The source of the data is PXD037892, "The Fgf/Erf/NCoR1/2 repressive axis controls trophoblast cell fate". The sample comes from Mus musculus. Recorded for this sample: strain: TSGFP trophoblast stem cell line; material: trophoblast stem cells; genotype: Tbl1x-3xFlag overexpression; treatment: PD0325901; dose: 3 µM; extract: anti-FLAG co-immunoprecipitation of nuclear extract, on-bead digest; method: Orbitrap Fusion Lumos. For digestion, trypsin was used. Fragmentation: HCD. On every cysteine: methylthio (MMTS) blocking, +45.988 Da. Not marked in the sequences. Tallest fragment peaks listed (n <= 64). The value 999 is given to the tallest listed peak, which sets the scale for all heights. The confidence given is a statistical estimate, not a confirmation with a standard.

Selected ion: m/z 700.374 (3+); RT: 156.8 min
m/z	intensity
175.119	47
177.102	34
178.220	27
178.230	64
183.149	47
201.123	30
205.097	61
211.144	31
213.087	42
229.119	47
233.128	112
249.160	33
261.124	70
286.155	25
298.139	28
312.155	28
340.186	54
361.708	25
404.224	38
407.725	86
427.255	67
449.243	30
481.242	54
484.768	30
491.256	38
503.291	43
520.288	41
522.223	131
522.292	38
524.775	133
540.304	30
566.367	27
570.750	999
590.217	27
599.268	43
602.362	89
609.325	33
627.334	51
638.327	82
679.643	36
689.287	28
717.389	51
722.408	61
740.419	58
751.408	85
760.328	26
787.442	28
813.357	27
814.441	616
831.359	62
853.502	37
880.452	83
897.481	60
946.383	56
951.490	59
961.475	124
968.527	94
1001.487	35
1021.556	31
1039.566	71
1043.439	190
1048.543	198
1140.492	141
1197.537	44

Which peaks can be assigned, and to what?
175.12 is y1 +R, 404.22 is y3 +QT, 503.29 is y4 +V, 602.36 is y5 +V, 717.39 is y6 +D, 814.44 is y7 +P, 407.73 is y7++, 961.48 is y8 +M(+15.99), 481.24 is y8++, 211.14 is b2 +PI, 340.19 is b3 +E, 540.30 is b5 +SL, 627.33 is b6 +S, 740.42 is b7 +L, 853.50 is b8 +I, 968.53 is b9 +D, 1039.57 is b10 +A, 897.48 is y8-CH4SO, 449.24 is y8-CH4SO++, 522.29 is b5-H2O, 609.33 is b6-H2O, 722.41 is b7-H2O, 1021.56 is b10-H2O, 183.15 is a2, 312.16 is internal PDV

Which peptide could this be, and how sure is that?
PIESLSLIDAVM(+15.99)PDVVQTR
How sure: 0.99
Alternative assignments: none

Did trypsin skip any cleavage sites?
None present.